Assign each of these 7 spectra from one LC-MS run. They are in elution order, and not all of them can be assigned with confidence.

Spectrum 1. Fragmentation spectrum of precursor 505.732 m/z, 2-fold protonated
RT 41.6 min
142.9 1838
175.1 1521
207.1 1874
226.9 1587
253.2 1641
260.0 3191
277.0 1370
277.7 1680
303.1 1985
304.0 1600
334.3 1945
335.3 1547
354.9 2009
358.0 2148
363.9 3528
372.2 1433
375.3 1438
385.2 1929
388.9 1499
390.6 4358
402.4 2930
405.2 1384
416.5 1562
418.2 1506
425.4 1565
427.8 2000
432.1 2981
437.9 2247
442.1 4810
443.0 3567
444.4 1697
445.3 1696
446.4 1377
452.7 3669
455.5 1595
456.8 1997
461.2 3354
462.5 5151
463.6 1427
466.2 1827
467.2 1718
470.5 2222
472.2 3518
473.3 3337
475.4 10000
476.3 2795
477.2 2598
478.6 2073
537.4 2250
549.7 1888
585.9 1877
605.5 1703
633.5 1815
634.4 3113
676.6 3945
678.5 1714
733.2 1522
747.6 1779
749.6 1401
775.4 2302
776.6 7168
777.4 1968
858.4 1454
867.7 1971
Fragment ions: -
Proposed sequence: unassigned

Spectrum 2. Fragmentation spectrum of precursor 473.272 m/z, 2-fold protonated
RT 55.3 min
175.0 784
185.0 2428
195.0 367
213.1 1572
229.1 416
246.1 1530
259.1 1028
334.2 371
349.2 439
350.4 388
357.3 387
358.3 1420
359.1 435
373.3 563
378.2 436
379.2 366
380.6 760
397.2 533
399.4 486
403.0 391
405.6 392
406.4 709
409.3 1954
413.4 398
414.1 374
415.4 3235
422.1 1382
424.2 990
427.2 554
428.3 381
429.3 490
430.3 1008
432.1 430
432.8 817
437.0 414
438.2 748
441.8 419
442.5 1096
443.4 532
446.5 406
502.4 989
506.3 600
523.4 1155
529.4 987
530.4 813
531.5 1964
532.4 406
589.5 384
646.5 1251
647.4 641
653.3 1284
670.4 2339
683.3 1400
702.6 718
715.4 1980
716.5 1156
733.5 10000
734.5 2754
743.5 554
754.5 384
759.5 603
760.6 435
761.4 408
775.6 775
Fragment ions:
y3 +VVR 373.3
y5 +GT 531.5
y6 +D 646.5
y7 +S 733.5
b4 415.4
y7-H2O 715.4
a8 743.5
y5 iso1 532.4
y6 iso1 647.4
y7-H2O iso1 716.5
y7 iso1 734.5
Proposed sequence: VLSDGTVVR [0.75]

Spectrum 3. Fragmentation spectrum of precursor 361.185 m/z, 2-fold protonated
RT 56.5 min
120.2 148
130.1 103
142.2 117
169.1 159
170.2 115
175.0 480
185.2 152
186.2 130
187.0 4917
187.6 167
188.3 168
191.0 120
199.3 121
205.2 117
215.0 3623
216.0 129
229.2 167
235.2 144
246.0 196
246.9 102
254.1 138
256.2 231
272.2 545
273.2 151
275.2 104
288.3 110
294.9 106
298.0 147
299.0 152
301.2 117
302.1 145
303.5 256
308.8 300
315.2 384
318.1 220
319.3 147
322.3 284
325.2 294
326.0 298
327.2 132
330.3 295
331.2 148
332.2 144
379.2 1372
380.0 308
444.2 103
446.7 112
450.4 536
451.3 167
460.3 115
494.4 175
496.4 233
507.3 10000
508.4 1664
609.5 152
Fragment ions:
y1 +R 175.0
y2 +F 322.3
y3 +G 379.2
y4 +A 450.4
y5 +G 507.3
b2 +DV 215.0
b3 +G 272.2
b4-H2O 325.2
a2 187.0
a4 315.2
y3 iso1 380.0
y4 iso1 451.3
y5 iso1 508.4
Proposed sequence: DVGAGFR [0.90]
Mods: none | Elemental formula: C31H48N10O10 | Bonds covered: 5 of 6 | Stretches of unproven order: D1-V2

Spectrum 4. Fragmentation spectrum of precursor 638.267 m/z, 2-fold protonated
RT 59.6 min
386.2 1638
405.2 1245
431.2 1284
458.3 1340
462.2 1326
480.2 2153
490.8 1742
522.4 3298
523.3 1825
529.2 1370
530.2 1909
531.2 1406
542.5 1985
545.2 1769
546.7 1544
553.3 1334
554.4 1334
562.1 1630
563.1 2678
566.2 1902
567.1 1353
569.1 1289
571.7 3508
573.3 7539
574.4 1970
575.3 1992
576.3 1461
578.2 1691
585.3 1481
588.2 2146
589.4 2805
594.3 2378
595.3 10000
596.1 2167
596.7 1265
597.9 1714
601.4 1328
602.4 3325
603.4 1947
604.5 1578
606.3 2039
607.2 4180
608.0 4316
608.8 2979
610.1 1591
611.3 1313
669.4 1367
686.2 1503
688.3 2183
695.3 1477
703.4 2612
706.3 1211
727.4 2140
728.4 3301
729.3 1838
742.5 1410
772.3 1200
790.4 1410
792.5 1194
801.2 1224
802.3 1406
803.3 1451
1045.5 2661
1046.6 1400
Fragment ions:
y4 573.3
y5 +D 688.3
y6 +N 802.3
y8 +NE 1045.5
b5 588.2
b9++ 571.7
b6-NH3 686.2
y4 iso1 574.4
y8 iso1 1046.6
Proposed sequence: TENENDPWRD [0.65]

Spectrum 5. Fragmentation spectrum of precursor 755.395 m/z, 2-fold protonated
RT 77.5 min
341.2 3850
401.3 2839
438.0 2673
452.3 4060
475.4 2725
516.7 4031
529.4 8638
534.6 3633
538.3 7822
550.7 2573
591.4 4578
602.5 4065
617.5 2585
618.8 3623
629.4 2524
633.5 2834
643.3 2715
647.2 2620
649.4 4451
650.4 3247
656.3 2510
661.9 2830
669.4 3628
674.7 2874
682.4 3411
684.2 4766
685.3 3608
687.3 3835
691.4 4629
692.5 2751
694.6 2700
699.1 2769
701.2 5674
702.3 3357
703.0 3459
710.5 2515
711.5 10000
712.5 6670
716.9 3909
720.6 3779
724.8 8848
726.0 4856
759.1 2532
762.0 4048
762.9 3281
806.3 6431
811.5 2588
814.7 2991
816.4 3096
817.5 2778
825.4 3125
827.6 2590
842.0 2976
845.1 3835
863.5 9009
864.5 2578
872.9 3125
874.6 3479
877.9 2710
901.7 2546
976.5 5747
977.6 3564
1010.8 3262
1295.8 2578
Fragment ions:
y5 475.4
y9 863.5
y10 +L 976.5
y13 +DGF 1295.8
y14++ +T 699.1
b6 647.2
b6-H2O 629.4
y9 iso1 864.5
y10 iso1 977.6
Proposed sequence: ITDGFLTSEASAAVK [0.75]

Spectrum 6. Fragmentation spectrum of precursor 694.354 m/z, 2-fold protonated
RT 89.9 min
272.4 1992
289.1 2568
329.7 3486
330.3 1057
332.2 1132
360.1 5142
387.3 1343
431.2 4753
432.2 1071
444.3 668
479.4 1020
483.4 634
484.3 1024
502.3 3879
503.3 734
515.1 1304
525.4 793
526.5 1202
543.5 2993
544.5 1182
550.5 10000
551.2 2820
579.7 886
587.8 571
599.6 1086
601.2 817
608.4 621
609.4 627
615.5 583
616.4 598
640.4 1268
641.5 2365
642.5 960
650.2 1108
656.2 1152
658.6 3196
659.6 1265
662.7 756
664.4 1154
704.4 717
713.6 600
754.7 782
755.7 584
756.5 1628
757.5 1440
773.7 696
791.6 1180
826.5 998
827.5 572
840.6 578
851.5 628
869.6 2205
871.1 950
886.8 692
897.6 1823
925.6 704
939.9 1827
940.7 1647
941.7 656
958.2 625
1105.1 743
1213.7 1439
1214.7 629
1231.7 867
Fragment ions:
y3 +IRR 444.3
y4 +V 543.5
y5 +D 658.6
y6++ +D 387.3
y8++ +AL 479.4
y9++ +A 515.1
y10++ +A 550.5
b2 +[Acetyl]-MD 289.1
b3 +A 360.1
b4 +A 431.2
b5 +A 502.3
b6 +L 615.5
b11 1213.7
y4-H2O 525.4
y4-NH3 526.5
y5-H2O 640.4
y5-NH3 641.5
y7-NH3 869.6
b5-H2O 484.3
a3 332.2
b4 iso1 432.2
b5 iso1 503.3
y4 iso1 544.5
y5-NH3 iso1 642.5
y5 iso1 659.6
Proposed sequence: [Acetyl]-MDAAALDDVIRR [0.99]
Mods: acetylation on the N-terminus | Elemental formula: C57H98N18O20S | Bonds covered: 9 of 11 | Stretches of unproven order: M1-D2, I10-R11

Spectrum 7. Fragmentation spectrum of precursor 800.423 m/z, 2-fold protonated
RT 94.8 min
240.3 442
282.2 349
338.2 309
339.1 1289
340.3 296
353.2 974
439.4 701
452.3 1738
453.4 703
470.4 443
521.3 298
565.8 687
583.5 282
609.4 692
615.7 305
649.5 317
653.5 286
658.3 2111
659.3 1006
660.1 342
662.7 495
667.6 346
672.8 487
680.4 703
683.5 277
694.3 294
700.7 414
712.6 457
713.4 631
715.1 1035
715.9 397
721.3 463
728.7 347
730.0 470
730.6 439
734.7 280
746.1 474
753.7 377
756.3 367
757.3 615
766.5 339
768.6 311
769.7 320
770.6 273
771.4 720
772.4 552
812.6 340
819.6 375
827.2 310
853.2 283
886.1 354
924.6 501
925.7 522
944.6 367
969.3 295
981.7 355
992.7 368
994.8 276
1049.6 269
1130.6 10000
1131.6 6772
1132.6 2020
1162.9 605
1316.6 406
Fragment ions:
y6 658.3
y7 +I 771.4
y10 +PFD 1130.6
y12 +SV 1316.6
y13++ +I 715.1
b5 470.4
b4-H2O 353.2
b5-H2O 452.3
b9-H2O 924.6
b5-H2O iso1 453.4
y6 iso1 659.3
y10 iso1 1131.6
Proposed sequence: AVISVPFDIPDGDVR [0.98]
Mods: none | Elemental formula: C72H114N18O23 | Bonds covered: 5 of 14 | Stretches of unproven order: A1-V2, S4-V5, P6-D8, P10-R15

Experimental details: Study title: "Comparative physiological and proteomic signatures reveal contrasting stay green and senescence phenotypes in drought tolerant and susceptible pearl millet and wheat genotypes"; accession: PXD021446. The study covers Triticum aestivum and [Pennisetum] glaucum subsp. monodii. Recorded for this sample: extract: total protein, SDS-PAGE pre-fractionated, in-gel tryptic digest. Proteins were subjected to digestion with trypsin. MS instrument: LTQ Orbitrap Elite | fragmentation: CID. The fragment scans are low resolution (about ±0.5 m/z).